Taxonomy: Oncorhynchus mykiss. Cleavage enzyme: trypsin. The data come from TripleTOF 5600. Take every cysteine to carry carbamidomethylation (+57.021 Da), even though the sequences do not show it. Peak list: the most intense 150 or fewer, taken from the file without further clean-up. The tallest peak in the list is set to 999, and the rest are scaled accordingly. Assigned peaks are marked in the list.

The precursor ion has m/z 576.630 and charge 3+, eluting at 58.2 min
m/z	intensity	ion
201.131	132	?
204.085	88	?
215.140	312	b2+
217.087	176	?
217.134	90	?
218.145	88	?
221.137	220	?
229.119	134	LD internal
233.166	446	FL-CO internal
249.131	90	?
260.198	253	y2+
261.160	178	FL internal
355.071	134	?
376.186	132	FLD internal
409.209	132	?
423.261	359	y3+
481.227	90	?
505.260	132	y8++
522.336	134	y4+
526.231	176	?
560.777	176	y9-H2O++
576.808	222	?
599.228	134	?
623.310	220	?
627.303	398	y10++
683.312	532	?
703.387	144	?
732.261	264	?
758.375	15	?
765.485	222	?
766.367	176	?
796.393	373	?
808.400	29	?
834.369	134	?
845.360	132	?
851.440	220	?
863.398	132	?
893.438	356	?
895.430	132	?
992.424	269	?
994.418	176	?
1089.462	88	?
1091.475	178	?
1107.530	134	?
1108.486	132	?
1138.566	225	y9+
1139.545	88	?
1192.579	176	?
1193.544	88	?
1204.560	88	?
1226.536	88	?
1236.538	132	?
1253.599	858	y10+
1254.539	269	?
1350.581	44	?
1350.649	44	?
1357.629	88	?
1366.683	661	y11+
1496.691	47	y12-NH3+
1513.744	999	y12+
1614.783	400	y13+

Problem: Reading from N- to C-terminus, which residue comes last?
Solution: Lysine, symbol K.

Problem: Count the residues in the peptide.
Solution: The peptide has 14 residues.

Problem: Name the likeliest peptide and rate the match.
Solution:
1. LTFLDEEDKDVYIK, probability 0.99